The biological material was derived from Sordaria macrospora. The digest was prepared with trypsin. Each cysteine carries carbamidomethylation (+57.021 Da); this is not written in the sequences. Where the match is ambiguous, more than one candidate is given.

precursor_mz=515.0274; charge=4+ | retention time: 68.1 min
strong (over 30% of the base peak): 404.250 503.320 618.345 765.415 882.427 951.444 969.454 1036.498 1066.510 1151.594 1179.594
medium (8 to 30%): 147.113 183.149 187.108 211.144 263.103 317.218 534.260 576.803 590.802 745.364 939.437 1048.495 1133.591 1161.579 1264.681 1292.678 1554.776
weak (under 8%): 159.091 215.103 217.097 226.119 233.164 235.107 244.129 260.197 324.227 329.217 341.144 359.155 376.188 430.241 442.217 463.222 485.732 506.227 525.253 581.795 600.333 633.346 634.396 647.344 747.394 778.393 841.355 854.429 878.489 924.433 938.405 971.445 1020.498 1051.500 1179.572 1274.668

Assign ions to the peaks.
147.113 y1+, 260.197 y2+, 317.218 y3+, 404.250 y4+, 503.320 y5+, 618.345 y6+, 765.415 y7+, 878.489 y8+, 430.241 b4+, 745.364 b6+, 882.427 b7+, 969.454 b8+, 1066.510 b9+, 1179.594 b10+, 1292.678 b11+, 1554.776 b13+, 600.333 y6-H2O+, 951.444 b8-H2O+, 1048.495 b9-H2O+, 1161.579 b10-H2O+, 1274.668 b11-H2O+, 854.429 a7+, 1151.594 a10+, 1264.681 a11+, 183.149 int(PI-CO), 187.108 int(VS), 211.144 int(PI), 215.103 int(DV), 226.119 int(VSG-H2O), 235.107 int(FD-CO), 244.129 int(VSG), 263.103 int(FD), 324.227 int(PIL), 359.155 int(DVSG), 376.188 int(LFD), 159.091 imm. W

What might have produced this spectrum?
1) KGPFWEHSPILFDVSGIK, probability 0.99

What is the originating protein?
Serine/threonine-protein phosphatase 2A activator (SMACR_03446, A0A8S8ZVF7), residues 429 to 446.

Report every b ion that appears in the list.
b4, b6, b7, b8, b9, b10, b11 and b13.